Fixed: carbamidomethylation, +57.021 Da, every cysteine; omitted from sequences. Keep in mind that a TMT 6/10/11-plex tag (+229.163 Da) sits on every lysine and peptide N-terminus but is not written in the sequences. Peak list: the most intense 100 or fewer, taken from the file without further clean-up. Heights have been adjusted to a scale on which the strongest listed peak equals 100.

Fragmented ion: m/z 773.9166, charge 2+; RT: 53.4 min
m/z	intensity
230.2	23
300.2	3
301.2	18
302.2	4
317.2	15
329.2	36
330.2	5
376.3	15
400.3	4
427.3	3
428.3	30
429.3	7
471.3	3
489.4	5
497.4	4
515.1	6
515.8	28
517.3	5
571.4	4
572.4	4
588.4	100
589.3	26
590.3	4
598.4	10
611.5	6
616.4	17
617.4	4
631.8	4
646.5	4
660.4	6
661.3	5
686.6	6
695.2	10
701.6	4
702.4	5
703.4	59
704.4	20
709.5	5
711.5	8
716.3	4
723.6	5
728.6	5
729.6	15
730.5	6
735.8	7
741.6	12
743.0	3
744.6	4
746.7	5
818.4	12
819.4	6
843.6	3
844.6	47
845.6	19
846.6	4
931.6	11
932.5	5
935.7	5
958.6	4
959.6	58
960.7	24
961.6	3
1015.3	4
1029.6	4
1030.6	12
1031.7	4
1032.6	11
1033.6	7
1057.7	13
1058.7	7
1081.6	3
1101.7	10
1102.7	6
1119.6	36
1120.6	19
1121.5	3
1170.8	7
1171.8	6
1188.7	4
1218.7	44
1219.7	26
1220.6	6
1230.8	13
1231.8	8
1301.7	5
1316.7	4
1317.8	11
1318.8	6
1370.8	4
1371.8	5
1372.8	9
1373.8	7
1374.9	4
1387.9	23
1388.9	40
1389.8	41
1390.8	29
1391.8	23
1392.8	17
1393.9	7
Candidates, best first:
* VVSTLDDAAEAAR: 99%
PTMs: only the fixed ones; Calculated mass: 1545.8201 Da; Mass error: -1.0 ppm; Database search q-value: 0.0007; Taxon: Pelagomonas calceolata; Observed mass: 1545.819 Da; Residues whose order the peaks leave open: none
Fragment assignments: y3-NH3 = 300.2, a1 = 301.2, y3 = 317.2, b1 = 329.2, a2 = 400.3, b2 = 428.3, b3-H2O = 497.4, y5 = 517.3, y6-NH3 = 571.4, y6 = 588.4, y6 isotope = 589.3, b4-H2O = 598.4, b4 = 616.4, b4 isotope = 617.4, a5 = 701.6, y7 = 703.4, y7 isotope = 704.4, b5-H2O = 711.5, b5 = 729.6, b5 isotope = 730.5, y8 = 818.4, y8 isotope = 819.4, b6 = 844.6, b6 isotope = 845.6, y9 = 931.6, y9 isotope = 932.5, b7 = 959.6, b7 isotope = 960.7, b8 = 1030.6, b8 isotope = 1031.7, y10 = 1032.6, y10 isotope = 1033.6, b9 = 1101.7, y11 = 1119.6, y11 isotope = 1120.6, y12 = 1218.7, y12 isotope = 1219.7, b10 = 1230.8, b10 isotope = 1231.8, b11 = 1301.7, b12 = 1372.8, b12 isotope = 1373.8

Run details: Species: Pelagomonas calceolata. Cell pellets lysed, proteins reduced, alkylated, trypsin digested, C18 desalted, TMT10plex labelled with pooled reference channels, five sets fractionated by high-pH C18 and analysed on an LTQ Orbitrap Velos. The sample: strain: CCMP1756; material: cells; medium: Aquil synthetic seawater; mixed conditions: iron replete, deplete and resupply at high and low light, day and night, plus pooled reference; fraction: 3. Peptides were generated by digestion with trypsin. Instrument: LTQ Orbitrap Velos (fragmentation by CID). Fragment masses are of low resolution, good to about 0.5 m/z.